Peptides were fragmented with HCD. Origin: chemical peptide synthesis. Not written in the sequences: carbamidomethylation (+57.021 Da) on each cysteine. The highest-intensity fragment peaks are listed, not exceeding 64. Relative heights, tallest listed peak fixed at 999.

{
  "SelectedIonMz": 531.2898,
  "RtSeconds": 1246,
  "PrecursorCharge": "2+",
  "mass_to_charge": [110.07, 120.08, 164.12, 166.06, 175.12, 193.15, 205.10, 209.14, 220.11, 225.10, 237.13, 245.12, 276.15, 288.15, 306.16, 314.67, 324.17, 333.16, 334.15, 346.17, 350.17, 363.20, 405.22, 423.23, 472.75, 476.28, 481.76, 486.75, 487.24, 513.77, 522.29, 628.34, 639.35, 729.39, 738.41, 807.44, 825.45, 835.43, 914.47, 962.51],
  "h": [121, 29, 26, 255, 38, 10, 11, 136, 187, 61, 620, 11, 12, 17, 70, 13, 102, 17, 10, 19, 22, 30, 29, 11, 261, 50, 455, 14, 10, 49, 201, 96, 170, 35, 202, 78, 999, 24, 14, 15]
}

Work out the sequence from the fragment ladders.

The 2+ precursor ion, m/z 531.2898, has neutral mass 1060.565 Da.

y-ion ladder, read starting at the C-terminus, from H2O plus a proton (19.018):
y1 175.12: +156.10 = R
y3 363.20: +188.08 = possibly G + M, or S + T (order not shown)
y4 476.28: +113.08 = L/I
y5 639.35: +163.07 = Y
y6 738.41: +99.06 = V
y7 825.45: +87.04 = S
y8 962.51: +137.06 = H
End of the y ladder to MH+: 99.06 = V

Start at 1.007 (a proton) and follow the b series from the N-terminus:
b2 237.13: +236.12 = possibly H + V (order not shown)
b3 324.17: +87.04 = S
b4 423.23: +99.06 = V

Result: VHSVYL[gap 188.08]R, incomplete where a mass is shown. L is written for L/I.

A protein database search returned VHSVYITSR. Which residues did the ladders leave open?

The gap of 188.08 is TS, calculated 188.080.
Peptide mass: 1060.567 Da (calculated).

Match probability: 0.99
Peak assignments:
* 110.07 = imm. H
* 175.12 = y1
* 209.14 = a2
* 225.10 = int(HS)
* 237.13 = b2
* 245.12 = y2-NH3
* 306.16 = b3-H2O
* 324.17 = b3
* 346.17 = y3-NH3
* 350.17 = int(SVY)
* 363.20 = y3
* 405.22 = b4-H2O
* 423.23 = b4
* 472.75 = y8-H2O++
* 476.28 = y4
* 481.76 = y8++
* 522.29 = precursor-H2O++
* 639.35 = y5
* 738.41 = y6
* 807.44 = y7-H2O
* 825.45 = y7
* 962.51 = y8